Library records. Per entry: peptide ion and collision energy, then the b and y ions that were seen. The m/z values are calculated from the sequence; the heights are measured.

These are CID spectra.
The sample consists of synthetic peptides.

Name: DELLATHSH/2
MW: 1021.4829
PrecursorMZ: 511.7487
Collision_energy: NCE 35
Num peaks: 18
156.077 21 y_1
243.109 9 y_2
245.077 65 b_2
276.630 2 y_5++
333.172 3 y_6++
358.161 73 b_3
380.168 13 y_3
389.714 49 y_7++
454.235 10 y_8++
471.245 23 b_4
481.215 44 y_4
542.282 7 b_5
552.253 100 y_5
643.330 3 b_6
665.337 81 y_6
778.421 24 y_7
780.389 4 b_7
867.421 5 b_8

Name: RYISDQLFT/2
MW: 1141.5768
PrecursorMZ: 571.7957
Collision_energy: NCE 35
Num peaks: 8
267.134 12 y_2
433.256 5 b_3
438.732 11 b_7++
512.267 100 b_8++
710.336 2 y_6
763.373 5 b_6
876.457 36 b_7
1023.526 6 b_8

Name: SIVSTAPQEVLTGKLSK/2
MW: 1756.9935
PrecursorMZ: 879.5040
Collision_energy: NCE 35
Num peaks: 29
300.192 2 b_3
347.229 3 y_3
475.324 1 y_4
532.345 5 y_5
559.309 2 b_6
600.353 7 y_11++
633.393 9 y_6
635.872 5 y_12++
686.396 5 y_13++
729.912 21 y_14++
746.477 9 y_7
779.446 24 y_15++
784.420 1 b_8
806.451 3 b_16++
835.988 2 y_16++
845.545 6 y_8
974.588 3 y_9
1012.531 2 b_10
1102.647 2 y_10
1125.615 1 b_11
1199.699 100 y_11
1226.663 2 b_12
1270.737 18 y_12
1371.784 7 y_13
1411.779 2 b_14
1458.816 10 y_14
1524.863 4 b_15
1557.885 2 y_15
1611.895 2 b_16

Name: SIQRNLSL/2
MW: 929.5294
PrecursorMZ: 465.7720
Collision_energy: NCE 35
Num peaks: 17
132.102 1 y_1
201.123 27 b_2
219.134 60 y_2
300.167 4 b_5++
329.182 6 b_3
332.218 3 y_3
356.709 10 b_6++
365.714 21 y_6++
400.225 100 b_7++
422.256 2 y_7++
446.261 3 y_4
485.283 7 b_4
599.326 8 b_5
602.362 16 y_5
712.410 93 b_6
730.421 72 y_6
799.442 45 b_7

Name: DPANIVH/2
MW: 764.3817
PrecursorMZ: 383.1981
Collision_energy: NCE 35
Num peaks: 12
156.077 15 y_1
213.087 24 b_2
255.145 13 y_2
277.158 5 y_5++
284.124 27 b_3
325.685 44 y_6++
368.229 22 y_3
398.167 9 b_4
482.272 43 y_4
511.251 100 b_5
553.309 57 y_5
610.320 12 b_6

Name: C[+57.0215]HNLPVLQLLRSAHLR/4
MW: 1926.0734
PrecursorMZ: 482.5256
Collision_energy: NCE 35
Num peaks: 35
175.119 2 y_1
213.135 2 y_3++
263.116 2 b_4++
288.203 2 y_2
298.097 13 b_2
311.642 22 b_5++
322.538 2 y_8+++
361.176 8 b_6++
365.224 6 y_9+++
370.220 5 y_6++
402.919 16 y_10+++
412.140 8 b_3
417.718 16 b_7++
425.262 7 y_3
426.762 22 y_7++
435.942 2 y_11+++
448.924 1 b_11+++
468.293 43 y_12+++
501.614 2 b_13+++
505.988 2 y_13+++
525.224 24 b_4
538.289 12 b_9++
544.002 3 y_14+++
547.333 53 y_9++
583.331 4 y_5
584.995 3 b_15+++
589.688 4 y_15+++
594.832 6 b_10++
603.875 100 y_10++
622.277 5 b_5
653.409 24 y_11++
672.882 1 b_11++
701.936 29 y_12++
721.345 24 b_6
834.429 3 b_7

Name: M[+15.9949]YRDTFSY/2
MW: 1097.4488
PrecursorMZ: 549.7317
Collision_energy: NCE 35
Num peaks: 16
182.081 46 y_1
269.113 63 y_2
311.106 3 b_2
342.145 1 b_5++
394.682 1 y_6++
416.182 12 y_3
459.195 89 b_7++
467.207 8 b_3
476.214 2 y_7++
582.234 4 b_4
632.256 2 y_5
683.282 14 b_5
788.357 8 y_6
830.350 100 b_6
917.382 92 b_7
951.421 1 y_7

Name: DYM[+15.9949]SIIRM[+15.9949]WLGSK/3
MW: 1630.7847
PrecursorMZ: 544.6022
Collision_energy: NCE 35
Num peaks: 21
234.145 1 y_2
279.098 7 b_2
291.166 2 y_3
404.250 3 y_4
426.133 7 b_3
447.237 16 y_7++
448.221 4 b_7++
503.779 19 y_8++
513.165 4 b_4
521.738 4 b_8++
560.321 9 y_9++
590.330 2 y_5
603.837 42 y_10++
614.778 2 b_9++
626.249 2 b_5
671.320 1 b_10++
677.354 100 y_11++
737.365 2 y_6
739.333 2 b_6
743.347 1 b_12++
758.886 3 y_12++

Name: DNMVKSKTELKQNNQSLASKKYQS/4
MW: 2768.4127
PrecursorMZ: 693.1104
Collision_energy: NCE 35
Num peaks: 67
230.077 17 b_2
234.108 1 y_2
268.474 1 b_7+++
345.171 4 b_9+++
361.118 18 b_3
370.701 4 y_6++
380.540 3 y_10+++
397.172 6 y_3
402.208 1 b_7++
406.219 8 y_7++
452.731 3 b_8++
456.569 1 y_12+++
460.186 8 b_4
462.761 7 y_8++
468.250 3 b_12+++
499.255 4 y_13+++
506.277 7 y_9++
517.253 4 b_9++
525.267 13 y_4
541.953 10 y_14+++
544.279 8 b_14+++
570.306 10 y_10++
573.795 17 b_10++
579.648 55 y_15+++
586.965 10 b_15+++
588.281 10 b_5
615.976 17 b_16+++
627.328 18 y_11++
637.842 37 b_11++
653.362 18 y_5
656.345 27 y_17+++
675.313 30 b_6
677.349 7 b_18+++
684.349 20 y_12++
699.043 3 y_18+++
701.872 7 b_12++
706.360 8 b_19+++
728.054 39 y_19+++
740.394 52 y_6
748.379 21 y_13++
749.058 18 b_20+++
758.893 10 b_13++
770.752 100 y_20+++
791.757 18 b_21+++
803.408 73 b_7
811.431 51 y_7
812.426 49 y_14++
815.914 11 b_14++
846.111 20 b_22+++
847.455 38 y_22+++
868.968 13 y_15++
879.944 8 b_15++
885.469 6 y_23+++
888.797 10 b_23+++
904.456 3 b_8
923.460 28 b_16++
924.515 25 y_8
933.489 7 y_16++
980.002 8 b_17++
984.013 8 y_17++
1011.547 14 y_9
1015.520 7 b_18++
1033.498 13 b_9
1059.036 1 b_19++
1091.577 6 y_19++
1123.084 1 b_20++
1146.582 6 b_10

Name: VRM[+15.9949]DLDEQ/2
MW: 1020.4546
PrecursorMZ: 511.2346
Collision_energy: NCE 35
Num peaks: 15
147.076 12 y_1
256.177 3 b_2
276.119 14 y_2
373.679 7 b_6++
391.146 17 y_3
403.212 5 b_3
438.200 14 b_7++
461.700 7 y_7++
504.230 9 y_4
518.239 5 b_4
619.257 2 y_5
631.323 36 b_5
746.350 52 b_6
766.292 5 y_6
875.393 100 b_7

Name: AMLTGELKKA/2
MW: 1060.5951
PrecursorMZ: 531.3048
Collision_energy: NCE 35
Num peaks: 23
203.085 26 b_2
218.150 16 y_2
294.689 1 y_5++
316.169 12 b_3
323.200 3 y_6++
346.245 9 y_3
373.724 5 y_7++
417.217 14 b_4
422.733 5 b_8++
430.266 87 y_8++
459.329 14 y_4
474.238 10 b_5
486.781 100 b_9++
495.786 73 y_9++
588.372 7 y_5
603.281 10 b_6
645.393 41 y_6
716.365 15 b_7
746.441 69 y_7
844.460 29 b_8
859.525 43 y_8
972.555 2 b_9
990.565 2 y_9

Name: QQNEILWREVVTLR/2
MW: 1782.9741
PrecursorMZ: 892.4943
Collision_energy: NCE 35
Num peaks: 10
586.351 40 y_9++
587.388 100 y_5
642.893 80 y_10++
698.373 40 b_11++
716.430 60 y_6
764.436 40 y_12++
828.465 20 y_13++
1197.601 40 b_9
1395.738 20 b_11
1609.870 40 b_13

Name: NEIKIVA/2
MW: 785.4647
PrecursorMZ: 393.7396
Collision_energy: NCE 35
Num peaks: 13
189.123 5 y_2
243.140 1 b_4++
244.093 45 b_2
299.682 2 b_5++
302.207 2 y_3
336.718 4 y_6++
349.216 33 b_6++
357.177 15 b_3
430.302 23 y_4
543.386 100 y_5
598.356 11 b_5
672.429 2 y_6
697.424 26 b_6

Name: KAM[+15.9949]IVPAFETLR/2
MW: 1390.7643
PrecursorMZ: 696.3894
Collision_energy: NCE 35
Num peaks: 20
347.175 2 b_3
364.212 2 b_7++
368.703 1 y_6++
389.251 3 y_3
460.259 3 b_4
518.293 1 y_4
559.327 17 b_5
596.823 2 y_10++
632.342 2 y_11++
656.380 2 b_6
665.362 37 y_5
727.417 1 b_7
736.399 2 y_6
833.452 100 y_7
932.520 23 y_8
1003.528 2 b_9
1045.604 12 y_9
1192.639 5 y_10
1217.660 1 b_11
1263.677 7 y_11